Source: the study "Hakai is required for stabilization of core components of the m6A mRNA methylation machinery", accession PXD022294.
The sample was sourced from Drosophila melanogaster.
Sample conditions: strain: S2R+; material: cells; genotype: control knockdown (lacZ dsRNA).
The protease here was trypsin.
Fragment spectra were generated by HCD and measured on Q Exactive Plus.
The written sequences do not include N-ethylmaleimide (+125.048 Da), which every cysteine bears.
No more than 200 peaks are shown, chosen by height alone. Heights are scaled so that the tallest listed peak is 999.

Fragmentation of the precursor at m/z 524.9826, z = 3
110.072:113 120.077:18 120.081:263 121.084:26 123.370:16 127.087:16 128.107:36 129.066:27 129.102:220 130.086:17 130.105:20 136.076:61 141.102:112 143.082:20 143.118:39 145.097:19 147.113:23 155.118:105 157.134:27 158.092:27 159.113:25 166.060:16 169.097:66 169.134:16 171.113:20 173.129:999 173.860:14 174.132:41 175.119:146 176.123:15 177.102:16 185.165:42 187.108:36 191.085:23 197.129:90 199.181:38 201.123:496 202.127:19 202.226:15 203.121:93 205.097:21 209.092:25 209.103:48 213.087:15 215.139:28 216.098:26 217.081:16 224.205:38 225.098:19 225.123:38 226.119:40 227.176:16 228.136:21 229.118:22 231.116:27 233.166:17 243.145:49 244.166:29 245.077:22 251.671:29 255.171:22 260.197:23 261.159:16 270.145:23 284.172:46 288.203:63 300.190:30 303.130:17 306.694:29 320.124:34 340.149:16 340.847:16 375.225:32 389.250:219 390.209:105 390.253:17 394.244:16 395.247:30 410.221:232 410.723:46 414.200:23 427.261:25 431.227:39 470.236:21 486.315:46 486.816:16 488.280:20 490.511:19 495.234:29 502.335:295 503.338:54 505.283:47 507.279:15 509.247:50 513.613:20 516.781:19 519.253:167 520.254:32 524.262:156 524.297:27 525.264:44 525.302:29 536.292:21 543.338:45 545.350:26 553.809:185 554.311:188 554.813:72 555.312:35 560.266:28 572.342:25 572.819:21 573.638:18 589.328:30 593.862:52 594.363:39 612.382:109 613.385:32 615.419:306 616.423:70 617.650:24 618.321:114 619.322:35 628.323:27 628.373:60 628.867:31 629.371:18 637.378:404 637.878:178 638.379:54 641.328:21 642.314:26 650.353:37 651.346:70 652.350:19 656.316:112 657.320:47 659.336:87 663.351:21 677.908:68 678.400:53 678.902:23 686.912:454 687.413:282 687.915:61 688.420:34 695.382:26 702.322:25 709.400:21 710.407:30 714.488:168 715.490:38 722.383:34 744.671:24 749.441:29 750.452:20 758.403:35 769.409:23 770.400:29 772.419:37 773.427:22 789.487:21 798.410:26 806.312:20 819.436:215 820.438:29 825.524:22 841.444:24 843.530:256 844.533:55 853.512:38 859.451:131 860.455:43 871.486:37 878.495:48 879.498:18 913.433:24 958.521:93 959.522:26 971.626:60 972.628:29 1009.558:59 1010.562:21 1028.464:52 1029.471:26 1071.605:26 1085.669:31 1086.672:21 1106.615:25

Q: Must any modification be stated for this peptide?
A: Nope.

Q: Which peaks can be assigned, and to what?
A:
m/z 175.119: y1 +R
m/z 288.203: y2 +L
m/z 389.250: y3 +T
m/z 502.335: y4 +I
m/z 251.671: y4++
m/z 615.419: y5 +L
m/z 714.488: y6 +V
m/z 843.530: y7 +E
m/z 971.626: y8 +K
m/z 486.315: y8++
m/z 1085.669: y9 +N
m/z 543.338: y9++
m/z 593.862: y10++ +T
m/z 637.378: y11++ +S
m/z 686.912: y12++ +V
m/z 201.123: b2 +SL
m/z 300.190: b3 +V
m/z 859.451: b8
m/z 958.521: b9 +V
m/z 1071.605: b10 +L
m/z 158.092: y1-NH3
m/z 825.524: y7-H2O
m/z 628.373: y11-H2O++
m/z 628.867: y11-NH3++
m/z 677.908: y12-H2O++
m/z 678.400: y12-NH3++
m/z 841.444: b8-H2O
m/z 173.129: a2
m/z 159.113: int(VS-CO)
m/z 169.097: int(VS-H2O)
m/z 187.108: int(VS)
m/z 197.129: int(IT-H2O)
m/z 199.181: int(LI-CO)
m/z 215.139: int(IT)
m/z 216.098: int(TN)
m/z 227.176: int(LI)
m/z 229.118: int(EV)
m/z 243.145: int(NK)
m/z 303.130: int(STN)
m/z 431.227: int(STNK)
m/z 174.132: a2 isotope
m/z 176.123: y1 isotope
m/z 202.127: b2 isotope
m/z 390.253: y3 isotope
m/z 486.816: y8++ isotope
m/z 503.338: y4 isotope
m/z 594.363: y10++ isotope
m/z 616.423: y5 isotope
m/z 629.371: y11-NH3++ isotope
m/z 637.878: y11++ isotope
m/z 638.379: y11++ 2nd isotope
m/z 678.902: y12-NH3++ isotope
m/z 687.413: y12++ isotope
m/z 687.915: y12++ 2nd isotope
m/z 688.420: y12++ 3rd isotope
m/z 715.490: y6 isotope
m/z 844.533: y7 isotope
m/z 860.455: b8 isotope
m/z 959.522: b9 isotope
m/z 972.628: y8 isotope
m/z 1086.672: y9 isotope

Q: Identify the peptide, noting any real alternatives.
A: SLVSTNKEVLITLR, 0.99
Further peaks fit a co-eluting peptide: LGFDIDDGSALADHK (3+, m/z 525.26): y1 147.113, b2 171.113, y2 284.172, y4 470.236, y8 798.410, y9 913.433, y10 1028.464